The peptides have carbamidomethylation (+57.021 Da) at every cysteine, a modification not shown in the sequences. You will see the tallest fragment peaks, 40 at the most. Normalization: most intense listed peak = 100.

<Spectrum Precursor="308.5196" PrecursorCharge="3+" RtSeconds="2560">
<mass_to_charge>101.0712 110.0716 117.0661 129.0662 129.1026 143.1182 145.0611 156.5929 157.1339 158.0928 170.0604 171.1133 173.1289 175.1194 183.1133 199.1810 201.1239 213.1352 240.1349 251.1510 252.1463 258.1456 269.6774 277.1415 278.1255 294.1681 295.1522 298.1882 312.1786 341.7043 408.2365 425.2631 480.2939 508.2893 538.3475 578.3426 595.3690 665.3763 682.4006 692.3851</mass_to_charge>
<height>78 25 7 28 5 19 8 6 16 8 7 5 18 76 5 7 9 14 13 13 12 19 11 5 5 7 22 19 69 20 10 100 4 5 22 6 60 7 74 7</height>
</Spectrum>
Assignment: GALSGLLHR
Posterior probability: 0.99
Mods: none
Bond coverage: 7 of 8
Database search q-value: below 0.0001
Species: Cricetulus griseus
Measured neutral mass: 922.537 Da
Peak identities: 101.0712 a2 | 110.0716 imm(H) | 117.0661 int SG-CO | 129.0662 b2 | 143.1182 int GL-CO | 145.0611 int SG | 156.5929 y2^2 | 158.0928 y1-NH3 | 171.1133 int GL | 173.1289 int LS-CO | 175.1194 y1 | 183.1133 int LS-H2O | 201.1239 int LS | 213.1352 y3^2 | 240.1349 int LSG-H2O | 251.1510 int LH | 258.1456 int LSG | 269.6774 y4^2 | 294.1681 y2-H2O | 295.1522 y2-NH3 | 298.1882 y5^2 | 312.1786 y2 | 341.7043 y6^2 | 408.2365 y3-NH3 | 425.2631 y3 | 538.3475 y4 | 578.3426 y5-NH3 | 595.3690 y5 | 665.3763 y6-NH3 | 682.4006 y6

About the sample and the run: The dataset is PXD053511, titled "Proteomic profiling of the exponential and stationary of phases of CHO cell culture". Sampled organism(s): Cricetulus griseus. Recorded for this sample: strain: CHO-K1GS (non-antibody producing); material: cell pellet; medium: CD FortiCHO with 4 mM L-glutamine; treatment: cycloheximide before harvest; dose: 100 µg/ml for 5 min; time: 96 h (exponential phase). Proteins were cut into peptides with trypsin. The fragmentation method was HCD, and the measurements were made on Orbitrap Eclipse.